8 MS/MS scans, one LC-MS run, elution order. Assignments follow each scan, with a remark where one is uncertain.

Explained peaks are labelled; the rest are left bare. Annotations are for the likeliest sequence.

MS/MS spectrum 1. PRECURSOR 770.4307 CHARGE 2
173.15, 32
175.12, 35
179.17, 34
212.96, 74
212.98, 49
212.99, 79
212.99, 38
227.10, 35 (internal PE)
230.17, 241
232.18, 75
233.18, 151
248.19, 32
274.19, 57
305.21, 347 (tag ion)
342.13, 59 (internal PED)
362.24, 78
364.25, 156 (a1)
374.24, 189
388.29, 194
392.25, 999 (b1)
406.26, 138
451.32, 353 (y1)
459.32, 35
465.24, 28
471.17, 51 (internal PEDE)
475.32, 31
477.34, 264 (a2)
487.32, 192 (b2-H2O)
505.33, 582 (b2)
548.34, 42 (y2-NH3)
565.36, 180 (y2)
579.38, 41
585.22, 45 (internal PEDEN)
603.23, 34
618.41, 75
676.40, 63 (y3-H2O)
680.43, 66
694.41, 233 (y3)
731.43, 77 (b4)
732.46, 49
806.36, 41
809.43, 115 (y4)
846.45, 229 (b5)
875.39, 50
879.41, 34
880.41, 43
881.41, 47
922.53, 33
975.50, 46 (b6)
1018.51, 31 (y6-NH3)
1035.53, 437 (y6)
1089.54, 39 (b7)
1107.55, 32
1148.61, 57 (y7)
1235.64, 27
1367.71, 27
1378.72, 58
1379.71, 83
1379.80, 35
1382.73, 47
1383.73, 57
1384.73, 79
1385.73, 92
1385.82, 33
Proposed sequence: [TMTpro]-SLPEDENK[TMTpro]
Estimated probability: 0.99
Molecular formula: C54[13C]14H112N12[15N]4O23; Calculated mass: 1538.8437 Da; Backbone bonds with an ion: 6 of 7; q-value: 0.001; Order taken from the database: P3-E4

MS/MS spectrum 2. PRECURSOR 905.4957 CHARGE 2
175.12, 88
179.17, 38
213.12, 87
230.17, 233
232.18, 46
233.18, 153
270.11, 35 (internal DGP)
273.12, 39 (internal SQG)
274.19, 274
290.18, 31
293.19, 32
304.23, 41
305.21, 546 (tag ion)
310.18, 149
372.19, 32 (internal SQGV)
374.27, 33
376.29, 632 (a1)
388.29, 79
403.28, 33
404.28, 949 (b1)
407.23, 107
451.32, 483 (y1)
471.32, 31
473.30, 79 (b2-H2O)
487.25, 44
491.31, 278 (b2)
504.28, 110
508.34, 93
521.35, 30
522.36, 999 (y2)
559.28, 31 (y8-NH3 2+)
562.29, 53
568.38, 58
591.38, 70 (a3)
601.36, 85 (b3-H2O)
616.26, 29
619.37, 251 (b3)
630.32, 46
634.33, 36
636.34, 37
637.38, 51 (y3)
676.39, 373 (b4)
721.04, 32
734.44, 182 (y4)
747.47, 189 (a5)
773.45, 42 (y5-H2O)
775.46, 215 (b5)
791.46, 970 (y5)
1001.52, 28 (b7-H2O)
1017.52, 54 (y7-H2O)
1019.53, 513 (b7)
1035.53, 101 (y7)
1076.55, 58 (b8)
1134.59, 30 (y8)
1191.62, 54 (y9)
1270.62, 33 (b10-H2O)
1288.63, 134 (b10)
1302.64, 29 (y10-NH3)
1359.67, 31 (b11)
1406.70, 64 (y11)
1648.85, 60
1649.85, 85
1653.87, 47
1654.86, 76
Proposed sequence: [TMTpro]-VSQGVEDGPDAK[TMTpro]
Estimated probability: 0.99
Molecular formula: C65[13C]14H130N16[15N]4O27; Calculated mass: 1808.9765 Da; Backbone bonds with an ion: 10 of 11; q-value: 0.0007; Order taken from the database: E6-D7

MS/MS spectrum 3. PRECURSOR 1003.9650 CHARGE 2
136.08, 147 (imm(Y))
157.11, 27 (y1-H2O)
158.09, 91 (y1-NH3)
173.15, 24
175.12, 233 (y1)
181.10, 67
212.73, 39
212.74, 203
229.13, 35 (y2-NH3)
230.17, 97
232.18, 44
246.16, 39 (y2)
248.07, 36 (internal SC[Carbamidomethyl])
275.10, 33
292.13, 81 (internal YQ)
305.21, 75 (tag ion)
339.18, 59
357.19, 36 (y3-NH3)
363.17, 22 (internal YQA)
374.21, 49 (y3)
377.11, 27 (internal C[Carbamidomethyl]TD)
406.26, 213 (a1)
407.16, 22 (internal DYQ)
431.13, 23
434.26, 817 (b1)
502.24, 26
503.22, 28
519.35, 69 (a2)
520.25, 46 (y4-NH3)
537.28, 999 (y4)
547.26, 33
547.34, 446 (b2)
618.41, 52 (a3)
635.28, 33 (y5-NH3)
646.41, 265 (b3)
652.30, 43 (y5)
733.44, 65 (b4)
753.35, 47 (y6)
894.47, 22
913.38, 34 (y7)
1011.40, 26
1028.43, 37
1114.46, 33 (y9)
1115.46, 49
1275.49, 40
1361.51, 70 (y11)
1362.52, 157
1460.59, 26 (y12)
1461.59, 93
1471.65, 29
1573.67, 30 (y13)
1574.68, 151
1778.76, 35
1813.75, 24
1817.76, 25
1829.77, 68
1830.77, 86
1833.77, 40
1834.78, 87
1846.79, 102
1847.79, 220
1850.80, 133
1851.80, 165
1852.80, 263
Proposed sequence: [TMTpro]-ELVSC[Carbamidomethyl]SNC[Carbamidomethyl]TDYQAR
Estimated probability: 0.99
Molecular formula: C75[13C]7H132N22[15N]2O30S2; Calculated mass: 2005.9158 Da; Backbone bonds with an ion: 12 of 13; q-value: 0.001; Protein: Serine--tRNA ligase, cytoplasmic (Sars1, Q6P799); Location: 391-404; Order taken from the database: S6-N7

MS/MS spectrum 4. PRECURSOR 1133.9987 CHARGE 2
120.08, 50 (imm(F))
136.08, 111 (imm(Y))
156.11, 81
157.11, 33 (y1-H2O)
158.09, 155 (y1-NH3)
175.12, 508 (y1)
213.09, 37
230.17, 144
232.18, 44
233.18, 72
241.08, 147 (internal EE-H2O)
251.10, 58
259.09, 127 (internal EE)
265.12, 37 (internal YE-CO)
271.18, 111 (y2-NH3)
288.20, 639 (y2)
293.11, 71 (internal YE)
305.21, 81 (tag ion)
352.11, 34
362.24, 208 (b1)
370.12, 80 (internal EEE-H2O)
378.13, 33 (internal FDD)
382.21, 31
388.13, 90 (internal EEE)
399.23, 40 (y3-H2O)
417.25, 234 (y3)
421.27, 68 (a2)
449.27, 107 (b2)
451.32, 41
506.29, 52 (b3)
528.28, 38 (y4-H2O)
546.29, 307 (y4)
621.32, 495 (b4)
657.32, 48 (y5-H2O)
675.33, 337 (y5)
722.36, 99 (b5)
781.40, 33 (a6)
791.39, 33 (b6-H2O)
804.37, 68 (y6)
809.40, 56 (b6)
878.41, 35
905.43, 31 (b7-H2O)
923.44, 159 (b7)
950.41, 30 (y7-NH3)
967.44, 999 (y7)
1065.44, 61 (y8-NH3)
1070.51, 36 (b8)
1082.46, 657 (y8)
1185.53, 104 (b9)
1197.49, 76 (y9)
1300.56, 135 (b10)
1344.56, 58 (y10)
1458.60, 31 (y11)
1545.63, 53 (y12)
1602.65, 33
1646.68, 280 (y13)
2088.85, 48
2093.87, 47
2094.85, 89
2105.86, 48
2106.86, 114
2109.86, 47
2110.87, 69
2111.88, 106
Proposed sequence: [TMTpro]-GSGDTSNFDDYEEEEIR
Estimated probability: 0.99
Molecular formula: C88[13C]7H140N22[15N]2O40; Calculated mass: 2265.9834 Da; Backbone bonds with an ion: 16 of 16; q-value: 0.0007; Protein: cAMP-dependent protein kinase catalytic subunit beta (Prkacb, P68182); Location: 321-337; Order taken from the database: none

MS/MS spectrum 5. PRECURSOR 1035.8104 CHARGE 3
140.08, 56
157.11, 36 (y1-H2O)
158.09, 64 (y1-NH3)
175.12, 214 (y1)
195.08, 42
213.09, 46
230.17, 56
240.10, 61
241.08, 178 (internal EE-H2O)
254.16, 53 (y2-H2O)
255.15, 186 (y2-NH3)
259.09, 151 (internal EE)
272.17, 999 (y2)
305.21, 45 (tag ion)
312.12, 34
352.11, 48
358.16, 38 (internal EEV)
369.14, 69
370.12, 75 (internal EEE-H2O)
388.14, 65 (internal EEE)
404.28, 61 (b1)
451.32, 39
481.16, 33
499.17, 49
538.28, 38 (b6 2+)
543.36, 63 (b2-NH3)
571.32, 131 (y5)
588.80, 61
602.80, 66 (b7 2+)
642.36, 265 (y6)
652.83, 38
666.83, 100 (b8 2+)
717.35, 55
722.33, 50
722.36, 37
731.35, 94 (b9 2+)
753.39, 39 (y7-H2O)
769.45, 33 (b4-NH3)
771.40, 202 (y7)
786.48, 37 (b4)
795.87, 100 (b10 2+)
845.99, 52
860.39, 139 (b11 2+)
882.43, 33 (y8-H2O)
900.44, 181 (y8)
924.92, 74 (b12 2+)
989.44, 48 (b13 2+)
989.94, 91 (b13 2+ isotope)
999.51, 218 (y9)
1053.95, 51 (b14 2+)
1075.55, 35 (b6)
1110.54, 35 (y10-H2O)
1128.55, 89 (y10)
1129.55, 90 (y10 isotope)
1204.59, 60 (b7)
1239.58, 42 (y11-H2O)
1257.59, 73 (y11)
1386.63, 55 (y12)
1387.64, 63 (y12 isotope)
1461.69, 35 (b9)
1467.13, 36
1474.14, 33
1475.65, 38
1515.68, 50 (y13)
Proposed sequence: [TMTpro]-VRPEC[Carbamidomethyl]EEQEEEEEEVEEAGLEPR
Estimated probability: 0.99
Molecular formula: C121[13C]7H202N32[15N]2O53S; Calculated mass: 3104.4053 Da; Backbone bonds with an ion: 17 of 22; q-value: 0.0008; Order taken from the database: R2-E4, C5-E6, G19-E21

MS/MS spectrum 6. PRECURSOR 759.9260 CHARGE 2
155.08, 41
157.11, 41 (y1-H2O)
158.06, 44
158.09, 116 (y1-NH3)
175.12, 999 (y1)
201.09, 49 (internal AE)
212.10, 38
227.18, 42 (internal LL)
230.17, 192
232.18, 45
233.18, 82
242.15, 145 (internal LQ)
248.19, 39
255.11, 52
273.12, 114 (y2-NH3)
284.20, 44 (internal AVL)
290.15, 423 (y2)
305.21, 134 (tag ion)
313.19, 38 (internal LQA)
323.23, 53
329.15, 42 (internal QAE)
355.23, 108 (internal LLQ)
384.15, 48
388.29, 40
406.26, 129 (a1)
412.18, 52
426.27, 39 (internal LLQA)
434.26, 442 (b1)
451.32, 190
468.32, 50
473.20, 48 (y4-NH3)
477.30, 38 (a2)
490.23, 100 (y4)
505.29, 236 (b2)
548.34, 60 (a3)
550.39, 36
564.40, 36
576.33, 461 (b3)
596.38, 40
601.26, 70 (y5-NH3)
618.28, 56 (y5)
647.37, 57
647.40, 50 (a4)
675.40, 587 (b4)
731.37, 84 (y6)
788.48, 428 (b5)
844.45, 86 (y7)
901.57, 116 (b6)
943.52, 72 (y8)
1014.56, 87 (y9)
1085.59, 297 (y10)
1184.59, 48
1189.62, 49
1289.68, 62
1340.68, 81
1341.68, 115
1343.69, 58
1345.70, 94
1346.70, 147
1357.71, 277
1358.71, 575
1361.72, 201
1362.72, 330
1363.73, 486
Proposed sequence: [TMTpro]-EAAVLLQAEDR
Estimated probability: 0.99
Molecular formula: C59[13C]7H112N16[15N]2O22; Calculated mass: 1517.8374 Da; Backbone bonds with an ion: 9 of 10; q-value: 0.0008; Protein: Malonyl-CoA decarboxylase, mitochondrial (Mlycd, Q920F5); Location: 117-127; Order taken from the database: A8-E9

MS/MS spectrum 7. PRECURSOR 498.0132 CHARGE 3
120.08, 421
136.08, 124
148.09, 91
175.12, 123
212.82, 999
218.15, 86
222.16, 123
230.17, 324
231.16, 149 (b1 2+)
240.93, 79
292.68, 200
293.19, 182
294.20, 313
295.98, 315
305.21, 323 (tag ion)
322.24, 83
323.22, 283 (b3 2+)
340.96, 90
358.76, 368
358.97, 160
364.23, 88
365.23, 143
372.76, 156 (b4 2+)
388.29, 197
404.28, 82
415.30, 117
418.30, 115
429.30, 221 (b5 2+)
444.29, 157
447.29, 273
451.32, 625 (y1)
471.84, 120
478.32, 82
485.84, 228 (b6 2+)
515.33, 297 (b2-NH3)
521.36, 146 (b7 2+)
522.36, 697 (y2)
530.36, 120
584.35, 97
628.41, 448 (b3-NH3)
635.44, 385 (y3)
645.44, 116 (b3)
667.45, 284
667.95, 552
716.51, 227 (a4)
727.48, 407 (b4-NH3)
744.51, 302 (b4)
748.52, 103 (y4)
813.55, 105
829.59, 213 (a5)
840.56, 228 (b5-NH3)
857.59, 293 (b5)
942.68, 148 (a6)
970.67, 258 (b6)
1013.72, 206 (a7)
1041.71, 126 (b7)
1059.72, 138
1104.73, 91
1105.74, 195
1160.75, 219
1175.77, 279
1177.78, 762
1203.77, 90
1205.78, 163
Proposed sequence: [TMTpro]-RALVILAK[TMTpro]
Estimated probability: 0.99
Molecular formula: C57[13C]14H128N14[15N]4O15; Calculated mass: 1491.0158 Da; Backbone bonds with an ion: 6 of 7; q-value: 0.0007; Protein: Parkinson disease protein 7 homolog (Park7, O88767); Location: 5-12; Order taken from the database: A2-L3

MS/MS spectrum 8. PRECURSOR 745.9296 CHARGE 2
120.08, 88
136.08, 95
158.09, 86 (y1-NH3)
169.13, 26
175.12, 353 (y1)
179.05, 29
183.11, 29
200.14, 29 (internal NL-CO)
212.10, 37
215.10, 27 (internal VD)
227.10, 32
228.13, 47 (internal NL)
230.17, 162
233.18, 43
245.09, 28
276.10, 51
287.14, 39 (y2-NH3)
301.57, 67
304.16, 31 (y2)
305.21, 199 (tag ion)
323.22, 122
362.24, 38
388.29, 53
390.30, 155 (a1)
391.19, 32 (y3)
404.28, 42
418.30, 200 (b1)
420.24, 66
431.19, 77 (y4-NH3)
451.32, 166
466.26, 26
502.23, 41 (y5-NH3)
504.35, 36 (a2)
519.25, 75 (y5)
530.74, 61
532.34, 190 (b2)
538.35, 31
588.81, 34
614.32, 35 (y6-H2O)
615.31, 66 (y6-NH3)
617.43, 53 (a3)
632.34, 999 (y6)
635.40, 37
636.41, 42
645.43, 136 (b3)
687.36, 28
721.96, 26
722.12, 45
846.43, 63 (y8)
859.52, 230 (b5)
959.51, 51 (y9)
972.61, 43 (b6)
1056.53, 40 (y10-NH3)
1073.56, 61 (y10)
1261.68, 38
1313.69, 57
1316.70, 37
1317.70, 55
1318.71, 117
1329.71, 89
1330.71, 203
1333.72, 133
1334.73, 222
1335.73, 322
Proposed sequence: [TMTpro]-LNLVDLAGSER
Estimated probability: 0.50
Alternative assignments: [TMTpro]-INLVDLAGSER (prob. 0.50)
These differ only by I and L, which have the same mass.

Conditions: Source species: Rattus norvegicus. Sample conditions: material: whole brain. Protein cleavage by trypsin. How were the spectra acquired? On Orbitrap Fusion, using HCD.